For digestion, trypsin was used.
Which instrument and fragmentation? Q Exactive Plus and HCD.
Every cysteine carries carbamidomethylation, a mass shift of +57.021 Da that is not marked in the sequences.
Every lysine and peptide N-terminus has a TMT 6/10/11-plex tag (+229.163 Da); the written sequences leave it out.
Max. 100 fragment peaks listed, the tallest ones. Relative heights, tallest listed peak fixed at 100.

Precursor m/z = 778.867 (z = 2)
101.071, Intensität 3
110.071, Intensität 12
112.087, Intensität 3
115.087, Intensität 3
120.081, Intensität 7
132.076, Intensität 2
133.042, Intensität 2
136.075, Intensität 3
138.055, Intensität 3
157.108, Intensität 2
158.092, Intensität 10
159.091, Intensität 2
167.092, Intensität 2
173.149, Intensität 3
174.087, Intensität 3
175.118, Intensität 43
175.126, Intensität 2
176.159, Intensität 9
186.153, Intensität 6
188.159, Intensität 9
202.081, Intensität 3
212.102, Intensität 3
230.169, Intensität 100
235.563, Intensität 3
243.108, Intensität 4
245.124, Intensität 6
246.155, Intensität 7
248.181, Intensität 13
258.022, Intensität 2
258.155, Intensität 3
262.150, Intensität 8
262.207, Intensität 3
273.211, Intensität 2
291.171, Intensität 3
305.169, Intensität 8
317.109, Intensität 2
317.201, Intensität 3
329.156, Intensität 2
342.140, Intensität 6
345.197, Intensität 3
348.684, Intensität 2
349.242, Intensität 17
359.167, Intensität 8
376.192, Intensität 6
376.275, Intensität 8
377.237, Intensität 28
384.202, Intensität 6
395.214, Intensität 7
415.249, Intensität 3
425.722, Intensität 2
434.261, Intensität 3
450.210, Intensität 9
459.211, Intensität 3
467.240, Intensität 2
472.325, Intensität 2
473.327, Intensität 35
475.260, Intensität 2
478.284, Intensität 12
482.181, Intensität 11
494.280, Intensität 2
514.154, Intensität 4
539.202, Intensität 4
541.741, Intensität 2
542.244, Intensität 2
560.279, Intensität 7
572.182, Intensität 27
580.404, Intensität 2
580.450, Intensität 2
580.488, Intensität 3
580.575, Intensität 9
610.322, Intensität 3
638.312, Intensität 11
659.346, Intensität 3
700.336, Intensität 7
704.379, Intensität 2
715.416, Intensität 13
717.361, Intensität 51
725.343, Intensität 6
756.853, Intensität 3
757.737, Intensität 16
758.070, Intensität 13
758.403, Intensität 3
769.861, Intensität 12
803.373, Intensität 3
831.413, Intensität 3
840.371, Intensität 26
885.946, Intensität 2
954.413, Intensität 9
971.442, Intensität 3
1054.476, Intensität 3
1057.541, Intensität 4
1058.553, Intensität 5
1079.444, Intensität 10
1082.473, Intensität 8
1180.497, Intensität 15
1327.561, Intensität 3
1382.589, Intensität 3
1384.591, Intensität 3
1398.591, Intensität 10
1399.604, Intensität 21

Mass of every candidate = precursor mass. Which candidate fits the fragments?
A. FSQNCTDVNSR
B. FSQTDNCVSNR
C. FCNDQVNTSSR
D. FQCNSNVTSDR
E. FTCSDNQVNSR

E.

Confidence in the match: 99%
Interpreted peaks: 230.169 = intact tag; 717.361 = y(6); 175.118 = y(1); 377.237 = b(1); 840.371 = b(5); 349.242 = a(1); 1180.497 = y(10); 478.284 = b(2); 769.861 = p-H2O²⁺; 638.312 = b(3); 1079.444 = y(9); 158.092 = y(1)-NH3; 954.413 = b(6); 359.167 = y(3)-NH3; 1082.473 = b(7); 262.150 = y(2); 120.081 = imm(F); 700.336 = y(6)-NH3; 245.124 = y(2)-NH3; 376.192 = y(3); 725.343 = b(4); 1054.476 = a(7); 112.087 = imm(R-NH3); 101.071 = imm(Q); 610.322 = a(3); 475.260 = y(4); 133.042 = imm(C(cam)); 157.108 = y(1)-H2O; 317.109 = SDN internal